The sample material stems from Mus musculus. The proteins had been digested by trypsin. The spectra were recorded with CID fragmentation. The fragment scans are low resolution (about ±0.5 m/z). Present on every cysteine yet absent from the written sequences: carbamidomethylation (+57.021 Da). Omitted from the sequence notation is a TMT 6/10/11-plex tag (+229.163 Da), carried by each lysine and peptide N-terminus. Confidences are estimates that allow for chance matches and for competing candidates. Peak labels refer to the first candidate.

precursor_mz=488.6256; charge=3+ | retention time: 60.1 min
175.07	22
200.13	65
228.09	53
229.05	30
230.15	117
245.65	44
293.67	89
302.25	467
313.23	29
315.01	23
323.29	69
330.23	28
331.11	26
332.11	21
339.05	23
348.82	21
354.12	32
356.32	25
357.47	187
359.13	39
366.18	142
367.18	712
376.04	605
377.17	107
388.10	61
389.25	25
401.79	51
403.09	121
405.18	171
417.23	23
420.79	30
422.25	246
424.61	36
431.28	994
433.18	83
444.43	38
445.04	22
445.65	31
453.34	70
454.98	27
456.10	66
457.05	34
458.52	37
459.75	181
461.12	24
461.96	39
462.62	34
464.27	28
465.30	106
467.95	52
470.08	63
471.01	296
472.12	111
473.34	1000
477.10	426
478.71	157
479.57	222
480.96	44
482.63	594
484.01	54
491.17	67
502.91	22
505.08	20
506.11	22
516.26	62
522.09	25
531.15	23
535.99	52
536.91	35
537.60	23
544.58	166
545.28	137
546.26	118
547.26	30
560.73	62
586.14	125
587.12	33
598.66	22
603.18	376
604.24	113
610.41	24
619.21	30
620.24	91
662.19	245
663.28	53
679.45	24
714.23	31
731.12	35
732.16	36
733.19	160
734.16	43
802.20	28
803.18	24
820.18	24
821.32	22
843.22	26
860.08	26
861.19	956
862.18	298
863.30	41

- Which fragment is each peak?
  {"376.04": "y1 +K", "603.18": "y3 +LN", "302.25": "y3 2+", "366.18": "y4 2+ +Q", "662.19": "b4", "733.19": "b5 +A", "367.18": "b5 2+", "861.19": "b6 +Q", "431.28": "b6 2+", "586.14": "y3-NH3", "422.25": "b6-H2O 2+", "478.71": "b7-H2O 2+ or y7-H2O 2+", "544.58": "b8 2+ or y8 2+", "482.63": "p-H2O 3+", "377.17": "y1 isotope", "587.12": "y3-NH3 isotope", "604.24": "y3 isotope", "663.28": "b4 isotope", "734.16": "b5 isotope", "862.18": "b6 isotope"}

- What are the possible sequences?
  - FLGDAQLNK | very strong

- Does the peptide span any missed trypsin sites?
  Zero missed sites.

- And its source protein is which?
  GATOR2 complex protein MIOS (Mios, Q8VE19), residues 623 to 631.

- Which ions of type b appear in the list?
  b4, b5 and b6.

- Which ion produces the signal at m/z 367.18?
  m/z: 367.18 | Ion: b5 2+ | Description: the first 5 residues (FLGDA), charge 2+